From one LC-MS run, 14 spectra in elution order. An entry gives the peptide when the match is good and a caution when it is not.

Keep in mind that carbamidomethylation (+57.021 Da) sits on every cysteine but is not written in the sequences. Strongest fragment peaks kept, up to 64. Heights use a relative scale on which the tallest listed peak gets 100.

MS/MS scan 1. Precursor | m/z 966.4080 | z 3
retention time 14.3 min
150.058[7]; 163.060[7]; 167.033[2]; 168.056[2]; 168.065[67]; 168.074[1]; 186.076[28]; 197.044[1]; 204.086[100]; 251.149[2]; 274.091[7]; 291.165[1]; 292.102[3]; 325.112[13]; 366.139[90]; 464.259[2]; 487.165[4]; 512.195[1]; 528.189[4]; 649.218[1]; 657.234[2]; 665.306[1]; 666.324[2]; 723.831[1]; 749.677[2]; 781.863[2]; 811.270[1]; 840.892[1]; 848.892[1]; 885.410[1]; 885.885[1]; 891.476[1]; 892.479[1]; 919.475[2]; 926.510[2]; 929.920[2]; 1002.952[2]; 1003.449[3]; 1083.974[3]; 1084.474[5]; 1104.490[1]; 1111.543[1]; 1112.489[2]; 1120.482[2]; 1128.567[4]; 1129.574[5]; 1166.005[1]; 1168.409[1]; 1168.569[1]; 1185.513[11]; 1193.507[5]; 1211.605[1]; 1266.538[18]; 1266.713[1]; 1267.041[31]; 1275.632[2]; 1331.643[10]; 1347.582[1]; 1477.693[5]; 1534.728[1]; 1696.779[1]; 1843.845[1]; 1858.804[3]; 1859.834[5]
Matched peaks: 291.165 y3+, 665.306 y7+, 251.149 b2+, 464.259 b4+, 168.065 oxonium HexNAc-2H2O, 186.076 oxonium HexNAc-H2O, 204.086 oxonium HexNAc, 366.139 oxonium HexHexNAc, 512.195 oxonium HexHexNAcFuc, 528.189 oxonium Hex2HexNAc, 666.324 Y1++, 840.892 Y2+Fuc++, 848.892 Y3++, 929.920 Y4++, 1128.567 Y0+, 1331.643 Y1+, 1477.693 Y1+Fuc+, 1534.728 Y2+, 1696.779 Y3+, 1858.804 Y4+, 1129.574 Y0+ iso1
Best candidate: IHNVTASDSGK with an N-glycan of about 1769 Da, composition not settled
Certainty: high, 90%
Alternative assignments: none close

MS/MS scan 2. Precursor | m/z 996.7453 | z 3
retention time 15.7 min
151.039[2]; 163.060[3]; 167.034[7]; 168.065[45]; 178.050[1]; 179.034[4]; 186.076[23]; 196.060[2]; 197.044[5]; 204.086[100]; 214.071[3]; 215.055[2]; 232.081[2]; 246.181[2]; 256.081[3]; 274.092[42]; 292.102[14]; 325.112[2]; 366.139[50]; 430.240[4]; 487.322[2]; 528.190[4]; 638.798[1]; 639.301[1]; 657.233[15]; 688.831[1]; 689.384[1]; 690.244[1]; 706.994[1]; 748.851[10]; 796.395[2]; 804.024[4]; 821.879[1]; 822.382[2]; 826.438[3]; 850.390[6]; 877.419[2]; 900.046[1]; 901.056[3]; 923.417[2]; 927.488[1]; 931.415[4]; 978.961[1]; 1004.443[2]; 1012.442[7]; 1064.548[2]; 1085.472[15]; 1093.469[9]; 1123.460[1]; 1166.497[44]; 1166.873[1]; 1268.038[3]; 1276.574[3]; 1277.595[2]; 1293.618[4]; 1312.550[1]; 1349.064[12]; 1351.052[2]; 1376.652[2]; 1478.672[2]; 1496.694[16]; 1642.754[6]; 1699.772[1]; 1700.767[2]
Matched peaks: 246.181 y2+, 487.322 y4+, 689.384 y6+, 826.438 y7+, 927.488 y8+, 1064.548 y9+, 168.065 oxonium HexNAc-2H2O, 186.076 oxonium HexNAc-H2O, 204.086 oxonium HexNAc, 274.092 oxonium NeuAc-H2O, 292.102 oxonium NeuAc, 366.139 oxonium HexHexNAc, 528.190 oxonium Hex2HexNAc, 657.233 oxonium HexHexNAcNeuAc, 748.851 Y1++, 821.879 Y1+Fuc++, 850.390 Y2++, 923.417 Y2+Fuc++, 931.415 Y3++, 1012.442 Y4++, 1093.469 Y5++, 1293.618 Y0+, 1496.694 Y1+, 1642.754 Y1+Fuc+, 1699.772 Y2+, 822.382 Y1+Fuc++ iso1, 1700.767 Y2+ iso1
Best candidate: DN(+1694.60)HTHSDIQVK
Certainty: high, 90%
Alternative assignments: none close

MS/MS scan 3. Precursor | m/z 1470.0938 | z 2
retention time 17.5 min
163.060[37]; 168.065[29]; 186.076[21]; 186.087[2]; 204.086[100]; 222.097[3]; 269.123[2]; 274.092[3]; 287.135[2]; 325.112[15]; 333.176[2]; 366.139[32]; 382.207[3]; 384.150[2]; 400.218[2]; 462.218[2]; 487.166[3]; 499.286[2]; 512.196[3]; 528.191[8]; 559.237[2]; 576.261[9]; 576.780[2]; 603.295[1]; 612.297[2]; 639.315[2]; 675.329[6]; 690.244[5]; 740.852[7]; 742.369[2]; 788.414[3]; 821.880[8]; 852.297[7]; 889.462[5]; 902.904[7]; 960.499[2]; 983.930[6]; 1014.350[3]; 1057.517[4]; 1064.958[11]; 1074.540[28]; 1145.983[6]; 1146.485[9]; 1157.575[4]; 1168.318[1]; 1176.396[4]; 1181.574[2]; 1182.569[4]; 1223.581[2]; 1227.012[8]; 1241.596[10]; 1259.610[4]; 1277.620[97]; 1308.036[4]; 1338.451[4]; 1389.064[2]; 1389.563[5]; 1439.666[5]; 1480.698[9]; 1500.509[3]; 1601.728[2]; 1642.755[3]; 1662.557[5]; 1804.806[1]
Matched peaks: 333.176 y3+, 462.218 y4+, 576.261 y5+, 675.329 y6+, 788.414 y7+, 889.462 y8+, 960.499 y9+, 186.087 b2+, 287.135 b3+, 400.218 b4+, 499.286 b5+, 742.369 b7+, 559.237 y5-NH3+, 269.123 b3-H2O+, 382.207 b4-H2O+, 168.065 oxonium HexNAc-2H2O, 186.076 oxonium HexNAc-H2O, 204.086 oxonium HexNAc, 366.139 oxonium HexHexNAc, 528.191 oxonium Hex2HexNAc, 639.315 Y1++, 740.852 Y2++, 821.880 Y3++, 902.904 Y4++, 983.930 Y5++, 1074.540 Y0+, 1277.620 Y1+, 1480.698 Y2+, 1642.755 Y3+, 1804.806 Y4+
Best candidate: NATLVNEADK with an N-glycan of about 1865 Da, composition not settled
Certainty: high, 90%
Alternative assignments: none close

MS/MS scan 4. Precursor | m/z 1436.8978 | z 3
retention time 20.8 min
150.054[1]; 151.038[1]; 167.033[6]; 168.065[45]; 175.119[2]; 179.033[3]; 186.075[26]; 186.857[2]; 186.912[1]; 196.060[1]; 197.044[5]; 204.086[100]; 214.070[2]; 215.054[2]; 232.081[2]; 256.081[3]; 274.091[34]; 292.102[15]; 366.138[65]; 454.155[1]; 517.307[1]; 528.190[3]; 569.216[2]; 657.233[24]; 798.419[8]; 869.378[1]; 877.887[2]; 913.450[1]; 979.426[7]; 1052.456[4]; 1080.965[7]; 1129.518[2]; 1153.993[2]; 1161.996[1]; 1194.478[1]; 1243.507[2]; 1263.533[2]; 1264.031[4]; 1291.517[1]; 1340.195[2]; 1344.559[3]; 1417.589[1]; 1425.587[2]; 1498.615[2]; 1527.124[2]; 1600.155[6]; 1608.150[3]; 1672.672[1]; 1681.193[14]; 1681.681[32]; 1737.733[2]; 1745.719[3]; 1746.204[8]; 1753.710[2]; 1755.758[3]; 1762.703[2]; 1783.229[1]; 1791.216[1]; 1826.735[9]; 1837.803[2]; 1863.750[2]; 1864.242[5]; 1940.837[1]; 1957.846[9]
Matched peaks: 175.119 y1+, 517.307 y4+, 798.419 y7+, 913.450 y8+, 1129.518 y10+, 168.065 oxonium HexNAc-2H2O, 186.075 oxonium HexNAc-H2O, 204.086 oxonium HexNAc, 274.091 oxonium NeuAc-H2O, 292.102 oxonium NeuAc, 366.138 oxonium HexHexNAc, 528.190 oxonium Hex2HexNAc, 657.233 oxonium HexHexNAcNeuAc, 877.887 Y0++, 979.426 Y1++, 1052.456 Y1+Fuc++, 1080.965 Y2++, 1153.993 Y2+Fuc++, 1161.996 Y3++, 1957.846 Y1+
Best candidate: GYYN(+2553.91)QSEDGSHTLQR
Certainty: high, 90%
Alternative assignments: none close

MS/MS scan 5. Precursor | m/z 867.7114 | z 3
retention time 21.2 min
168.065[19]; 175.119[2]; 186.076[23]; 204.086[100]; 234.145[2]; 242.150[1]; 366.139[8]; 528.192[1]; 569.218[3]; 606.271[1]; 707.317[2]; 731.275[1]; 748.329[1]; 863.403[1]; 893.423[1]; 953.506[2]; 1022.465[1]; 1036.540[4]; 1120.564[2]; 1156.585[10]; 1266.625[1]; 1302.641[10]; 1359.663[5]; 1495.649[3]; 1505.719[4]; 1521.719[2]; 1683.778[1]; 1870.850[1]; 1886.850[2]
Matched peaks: no assignments
Best candidate: none found

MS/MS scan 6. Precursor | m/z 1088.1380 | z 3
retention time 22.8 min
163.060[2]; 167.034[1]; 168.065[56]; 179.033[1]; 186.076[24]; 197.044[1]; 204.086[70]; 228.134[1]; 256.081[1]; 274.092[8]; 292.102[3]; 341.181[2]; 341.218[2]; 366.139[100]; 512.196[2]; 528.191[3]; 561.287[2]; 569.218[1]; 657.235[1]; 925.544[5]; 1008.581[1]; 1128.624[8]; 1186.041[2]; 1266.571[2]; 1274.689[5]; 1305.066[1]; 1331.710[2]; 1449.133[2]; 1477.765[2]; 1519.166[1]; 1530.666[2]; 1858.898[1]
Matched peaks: no assignments
Best candidate: no peptide assigned

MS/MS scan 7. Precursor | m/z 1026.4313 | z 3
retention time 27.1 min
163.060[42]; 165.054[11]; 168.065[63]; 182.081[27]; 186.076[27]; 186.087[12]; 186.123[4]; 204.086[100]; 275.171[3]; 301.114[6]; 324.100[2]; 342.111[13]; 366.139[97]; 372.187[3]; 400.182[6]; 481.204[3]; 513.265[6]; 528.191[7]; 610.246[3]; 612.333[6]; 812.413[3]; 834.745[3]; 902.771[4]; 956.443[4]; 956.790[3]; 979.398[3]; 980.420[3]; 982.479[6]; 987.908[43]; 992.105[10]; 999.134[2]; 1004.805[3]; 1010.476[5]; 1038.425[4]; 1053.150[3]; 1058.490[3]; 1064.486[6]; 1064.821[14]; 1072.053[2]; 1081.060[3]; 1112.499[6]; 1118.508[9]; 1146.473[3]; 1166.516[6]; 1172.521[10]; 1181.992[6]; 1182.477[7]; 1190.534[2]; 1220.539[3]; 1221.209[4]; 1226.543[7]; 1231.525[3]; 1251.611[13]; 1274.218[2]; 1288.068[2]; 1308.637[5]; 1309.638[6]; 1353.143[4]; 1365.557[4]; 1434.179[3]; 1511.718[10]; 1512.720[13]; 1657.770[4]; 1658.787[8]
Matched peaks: no assignments
Best candidate: unknown

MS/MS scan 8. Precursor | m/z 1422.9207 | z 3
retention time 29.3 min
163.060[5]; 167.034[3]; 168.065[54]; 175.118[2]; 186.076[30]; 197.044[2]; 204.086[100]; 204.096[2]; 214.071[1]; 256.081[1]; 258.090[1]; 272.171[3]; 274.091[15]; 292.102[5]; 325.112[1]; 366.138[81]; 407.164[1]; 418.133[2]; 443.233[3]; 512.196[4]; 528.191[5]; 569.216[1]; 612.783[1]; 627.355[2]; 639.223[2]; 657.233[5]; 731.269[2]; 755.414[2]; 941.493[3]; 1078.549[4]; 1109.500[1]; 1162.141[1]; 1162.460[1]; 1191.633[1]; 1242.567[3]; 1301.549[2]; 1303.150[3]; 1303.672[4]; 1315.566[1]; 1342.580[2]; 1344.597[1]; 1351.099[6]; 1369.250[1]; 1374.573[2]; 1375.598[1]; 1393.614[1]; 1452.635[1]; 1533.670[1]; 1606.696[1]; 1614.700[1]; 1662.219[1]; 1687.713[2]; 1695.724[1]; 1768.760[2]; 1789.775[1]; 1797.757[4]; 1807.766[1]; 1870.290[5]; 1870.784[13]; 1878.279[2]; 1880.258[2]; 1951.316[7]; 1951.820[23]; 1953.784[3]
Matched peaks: 175.118 y1+, 272.171 y2+, 443.233 y4+, 627.355 y6+, 755.414 y7+, 941.493 y8+, 1078.549 y9+, 1191.633 y10+, 168.065 oxonium HexNAc-2H2O, 186.076 oxonium HexNAc-H2O, 204.086 oxonium HexNAc, 366.138 oxonium HexHexNAc, 512.196 oxonium HexHexNAcFuc, 528.191 oxonium Hex2HexNAc, 1351.099 Y1++, 1452.635 Y2++, 1533.670 Y3++, 1695.724 Y5++
Best candidate: CSGDGLDSDGNQTLHWQAIGNPR, glycosylated (about 1769 Da of glycan, composition uncertain)
Certainty: high, 90%
Alternative assignments: none close

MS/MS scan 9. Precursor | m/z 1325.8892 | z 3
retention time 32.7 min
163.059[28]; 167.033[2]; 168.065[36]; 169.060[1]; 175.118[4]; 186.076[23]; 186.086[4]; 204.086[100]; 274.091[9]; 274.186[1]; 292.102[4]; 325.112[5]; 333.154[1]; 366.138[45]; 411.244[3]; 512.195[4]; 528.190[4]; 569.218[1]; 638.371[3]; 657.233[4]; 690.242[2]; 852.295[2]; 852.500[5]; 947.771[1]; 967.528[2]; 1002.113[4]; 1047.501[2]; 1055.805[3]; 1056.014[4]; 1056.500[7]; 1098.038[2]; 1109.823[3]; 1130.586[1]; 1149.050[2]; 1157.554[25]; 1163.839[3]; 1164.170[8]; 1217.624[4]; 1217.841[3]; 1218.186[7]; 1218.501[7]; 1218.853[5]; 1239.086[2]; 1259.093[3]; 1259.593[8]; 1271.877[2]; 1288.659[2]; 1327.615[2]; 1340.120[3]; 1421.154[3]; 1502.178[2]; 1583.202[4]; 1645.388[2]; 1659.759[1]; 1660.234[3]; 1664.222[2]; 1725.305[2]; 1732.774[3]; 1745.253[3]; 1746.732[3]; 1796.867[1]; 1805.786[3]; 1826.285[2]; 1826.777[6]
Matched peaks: 175.118 y1+, 274.186 y2+, 411.244 y3+, 638.371 y5+, 852.500 y7+, 967.528 y8+, 1130.586 y9+, 1217.624 y10+, 1288.659 y11+, 186.086 b2+, 333.154 b3+, 169.060 b2-NH3+, 168.065 oxonium HexNAc-2H2O, 186.076 oxonium HexNAc-H2O, 204.086 oxonium HexNAc, 366.138 oxonium HexHexNAc, 528.190 oxonium Hex2HexNAc, 947.771 Y4+++, 1056.014 Y0++, 1157.554 Y1++, 1259.093 Y2++, 1340.120 Y3++, 1421.154 Y4++, 1502.178 Y5++, 1259.593 Y2++ iso1
Best candidate: GQFQTFNASYDTINLHVR with an N-glycan of about 1865 Da, composition not settled
Certainty: high, 90%
Alternative assignments: none close

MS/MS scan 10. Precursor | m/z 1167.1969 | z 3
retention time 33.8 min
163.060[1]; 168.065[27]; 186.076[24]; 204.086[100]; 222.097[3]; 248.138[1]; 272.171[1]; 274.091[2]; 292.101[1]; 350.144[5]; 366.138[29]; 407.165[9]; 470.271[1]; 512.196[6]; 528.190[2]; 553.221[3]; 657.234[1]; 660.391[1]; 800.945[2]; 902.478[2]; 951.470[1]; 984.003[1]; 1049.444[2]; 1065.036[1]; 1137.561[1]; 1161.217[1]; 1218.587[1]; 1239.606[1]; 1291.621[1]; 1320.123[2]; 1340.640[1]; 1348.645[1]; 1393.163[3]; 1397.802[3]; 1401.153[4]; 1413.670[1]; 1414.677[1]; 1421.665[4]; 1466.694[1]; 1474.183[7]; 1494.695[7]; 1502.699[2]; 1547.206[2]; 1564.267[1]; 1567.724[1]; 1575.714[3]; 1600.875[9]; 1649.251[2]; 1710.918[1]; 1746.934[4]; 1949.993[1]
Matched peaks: no assignments
Best candidate: no confident match

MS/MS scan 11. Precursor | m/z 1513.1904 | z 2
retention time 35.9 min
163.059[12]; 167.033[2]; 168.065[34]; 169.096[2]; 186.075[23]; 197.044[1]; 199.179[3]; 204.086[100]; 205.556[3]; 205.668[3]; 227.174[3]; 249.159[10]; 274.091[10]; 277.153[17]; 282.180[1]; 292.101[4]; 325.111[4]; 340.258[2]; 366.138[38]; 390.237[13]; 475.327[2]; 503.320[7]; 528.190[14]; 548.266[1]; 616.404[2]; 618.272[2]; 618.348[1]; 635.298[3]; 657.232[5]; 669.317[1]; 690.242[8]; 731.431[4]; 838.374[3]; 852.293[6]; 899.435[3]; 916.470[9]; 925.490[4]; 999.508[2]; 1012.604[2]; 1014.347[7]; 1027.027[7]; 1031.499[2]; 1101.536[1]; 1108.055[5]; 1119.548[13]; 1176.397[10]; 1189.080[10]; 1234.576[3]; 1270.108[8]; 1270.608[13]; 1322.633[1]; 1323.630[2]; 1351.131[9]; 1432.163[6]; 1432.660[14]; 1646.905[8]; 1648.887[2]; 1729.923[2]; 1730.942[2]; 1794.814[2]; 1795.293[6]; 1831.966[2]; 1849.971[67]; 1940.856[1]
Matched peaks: 548.266 y5+, 635.298 y6+, 916.470 y9+, 1031.499 y10+, 277.153 b2+, 390.237 b3+, 503.320 b4+, 616.404 b5+, 731.431 b6+, 1012.604 b9+, 618.272 y6-NH3+, 899.435 y9-NH3+, 249.159 a2+, 475.327 a4+, 168.065 oxonium HexNAc-2H2O, 186.075 oxonium HexNAc-H2O, 204.086 oxonium HexNAc, 366.138 oxonium HexHexNAc, 528.190 oxonium Hex2HexNAc, 925.490 Y1++, 1027.027 Y2++, 1108.055 Y3++, 1189.080 Y4++, 1270.108 Y5++, 1646.905 Y0+, 1849.971 Y1+, 169.096 internal-PA, 199.179 internal-II-CO, 227.174 internal-II, 282.180 internal-PAI, 340.258 internal-III, 1270.608 Y5++ iso1
Best candidate: YIIILDPAISGNETK plus an N-glycan near 1378 Da; its composition is open
Certainty: high, 90%
Alternative assignments: none close

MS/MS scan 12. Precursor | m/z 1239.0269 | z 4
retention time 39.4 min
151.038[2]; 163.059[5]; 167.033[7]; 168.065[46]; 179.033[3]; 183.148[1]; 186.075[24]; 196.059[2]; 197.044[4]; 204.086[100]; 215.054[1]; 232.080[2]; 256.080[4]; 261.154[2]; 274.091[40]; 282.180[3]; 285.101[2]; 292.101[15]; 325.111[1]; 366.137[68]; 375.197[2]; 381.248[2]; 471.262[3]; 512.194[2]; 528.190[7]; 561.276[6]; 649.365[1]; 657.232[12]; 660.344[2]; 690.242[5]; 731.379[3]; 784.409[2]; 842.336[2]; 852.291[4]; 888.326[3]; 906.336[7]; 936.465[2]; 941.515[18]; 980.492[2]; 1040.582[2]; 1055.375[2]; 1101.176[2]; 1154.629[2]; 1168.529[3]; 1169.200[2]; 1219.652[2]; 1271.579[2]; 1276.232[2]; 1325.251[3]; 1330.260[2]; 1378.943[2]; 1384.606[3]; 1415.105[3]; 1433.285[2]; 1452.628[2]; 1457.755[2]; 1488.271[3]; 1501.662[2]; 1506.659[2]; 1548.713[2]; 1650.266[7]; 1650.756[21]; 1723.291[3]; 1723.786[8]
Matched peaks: 261.154 y3+, 375.197 y4+, 561.276 y5+, 660.344 y6+, 731.379 y7+, 941.515 y9+, 471.262 y9++, 1040.582 y10+, 1154.629 y11+, 1457.755 y14+, 285.101 b2+, 906.336 b7+, 842.336 b7-CH4SO+, 888.326 b7-H2O+, 168.065 oxonium HexNAc-2H2O, 186.075 oxonium HexNAc-H2O, 204.086 oxonium HexNAc, 274.091 oxonium NeuAc-H2O, 292.101 oxonium NeuAc, 366.137 oxonium HexHexNAc, 512.194 oxonium HexHexNAcFuc, 528.190 oxonium Hex2HexNAc, 657.232 oxonium HexHexNAcNeuAc, 1276.232 Y4+++, 1330.260 Y5+++, 1548.713 Y0++, 1650.266 Y1++, 1723.291 Y1+Fuc++, 282.180 internal-PIA, 381.248 internal-VPIA, 1650.756 Y1++ iso1, 1723.786 Y1+Fuc++ iso1
Best candidate: M(+15.99)HYDQSQPPYYN(+1856.66)VTAMNVPIAVWNGGK
Certainty: high, 90%
Alternative assignments: none close

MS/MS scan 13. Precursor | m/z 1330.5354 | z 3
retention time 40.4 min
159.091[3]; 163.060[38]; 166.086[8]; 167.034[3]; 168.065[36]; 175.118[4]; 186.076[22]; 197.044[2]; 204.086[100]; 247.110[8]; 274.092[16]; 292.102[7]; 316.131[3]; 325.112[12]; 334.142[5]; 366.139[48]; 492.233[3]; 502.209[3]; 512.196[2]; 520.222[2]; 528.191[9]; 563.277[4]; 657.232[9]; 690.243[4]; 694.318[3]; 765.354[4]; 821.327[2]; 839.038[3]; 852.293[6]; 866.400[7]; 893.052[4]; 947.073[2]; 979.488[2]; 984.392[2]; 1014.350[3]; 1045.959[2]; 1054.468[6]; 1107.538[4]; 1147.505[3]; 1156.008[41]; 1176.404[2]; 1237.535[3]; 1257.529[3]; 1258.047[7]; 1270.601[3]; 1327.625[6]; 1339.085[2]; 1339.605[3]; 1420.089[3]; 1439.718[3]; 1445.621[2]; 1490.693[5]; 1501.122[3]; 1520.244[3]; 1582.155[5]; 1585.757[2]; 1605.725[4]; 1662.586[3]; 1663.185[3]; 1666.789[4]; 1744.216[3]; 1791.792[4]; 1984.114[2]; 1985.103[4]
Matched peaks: 175.118 y1+, 247.110 b2+, 334.142 b3+, 520.222 b4+, 821.327 b6+, 984.392 b7+, 1445.621 b11+, 316.131 b3-H2O+, 502.209 b4-H2O+, 168.065 oxonium HexNAc-2H2O, 186.076 oxonium HexNAc-H2O, 204.086 oxonium HexNAc, 274.092 oxonium NeuAc-H2O, 292.102 oxonium NeuAc, 366.139 oxonium HexHexNAc, 512.196 oxonium HexHexNAcFuc, 528.191 oxonium Hex2HexNAc, 657.232 oxonium HexHexNAcNeuAc, 1054.468 Y0++, 1156.008 Y1++, 159.091 imm. W
Best candidate: VM(+15.99)SWWDYGYQITAMANR plus an N-glycan near 1882 Da; its composition is open
Certainty: high, 90%
Alternative assignments: none close

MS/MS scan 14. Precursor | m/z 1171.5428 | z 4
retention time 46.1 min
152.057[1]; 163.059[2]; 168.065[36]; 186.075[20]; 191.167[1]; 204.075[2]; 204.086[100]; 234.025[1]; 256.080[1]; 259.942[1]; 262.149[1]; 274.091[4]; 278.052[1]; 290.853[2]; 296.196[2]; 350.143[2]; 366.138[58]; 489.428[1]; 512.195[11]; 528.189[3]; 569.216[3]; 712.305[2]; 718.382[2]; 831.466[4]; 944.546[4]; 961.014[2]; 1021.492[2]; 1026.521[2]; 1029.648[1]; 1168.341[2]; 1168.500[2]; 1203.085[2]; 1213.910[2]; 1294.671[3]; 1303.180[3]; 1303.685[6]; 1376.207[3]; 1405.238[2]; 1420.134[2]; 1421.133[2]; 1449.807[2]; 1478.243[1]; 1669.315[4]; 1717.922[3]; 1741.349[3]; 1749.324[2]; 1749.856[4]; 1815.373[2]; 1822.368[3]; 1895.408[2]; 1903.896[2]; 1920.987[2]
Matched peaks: 262.149 y2+, 718.382 y6+, 831.466 y7+, 944.546 y8+, 1449.807 y13+, 1717.922 y16+, 296.196 b3-H2O+, 168.065 oxonium HexNAc-2H2O, 186.075 oxonium HexNAc-H2O, 204.086 oxonium HexNAc, 366.138 oxonium HexHexNAc, 512.195 oxonium HexHexNAcFuc, 528.189 oxonium Hex2HexNAc, 1303.180 Y1++, 1376.207 Y1+Fuc++, 1303.685 Y1++ iso1
Best candidate: LSLLEEPGNGTFTVILNQLTSR plus an N-glycan near 2280 Da; its composition is open, taking the precursor as the M+1 isotope peak
Certainty: high, 90%
Alternative assignments: none close

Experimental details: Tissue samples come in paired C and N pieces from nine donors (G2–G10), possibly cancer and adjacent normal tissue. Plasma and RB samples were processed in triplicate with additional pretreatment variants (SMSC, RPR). Proteins were digested with trypsin. Fragmentation | HCD.